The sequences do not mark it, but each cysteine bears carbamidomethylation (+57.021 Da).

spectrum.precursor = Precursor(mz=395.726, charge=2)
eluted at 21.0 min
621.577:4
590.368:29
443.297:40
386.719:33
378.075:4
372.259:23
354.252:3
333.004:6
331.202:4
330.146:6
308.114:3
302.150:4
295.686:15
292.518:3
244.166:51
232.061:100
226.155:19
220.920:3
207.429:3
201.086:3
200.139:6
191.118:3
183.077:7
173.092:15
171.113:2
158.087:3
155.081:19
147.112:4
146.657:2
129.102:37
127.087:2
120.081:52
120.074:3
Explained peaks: 147.112 [y1 +K], 244.166 [y2 +P], 372.259 [y3 +K], 443.297 [y4 +A], 590.368 [y5 +F], 295.686 [y5++], 331.202 [y6++ +A], 201.086 [b2 +Q[+0.9840]A], 129.102 [y1-H2O], 226.155 [y2-H2O], 354.252 [y3-H2O], 183.077 [b2-H2O], 330.146 [b3-H2O], 173.092 [a2], 386.719 [prec-H2O++], 200.139 [int. AK], 120.081 [imm. F]
Suggested sequence: Q[+0.9840]AFAKPK, confident, 99%
Chemical formula: C37H59N9O10
Calculated mass: 789.4385 Da
Matched intensity: 68%
Source protein: Twinfilin-2 (TWF2, Q6IBS0)
Organism: Homo sapiens
Neutral mass: 789.437 Da
Order not shown by the fragments: none

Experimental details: The sample originates from Homo sapiens. Proteins were proteolysed with trypsin. The fragmentation method was HCD.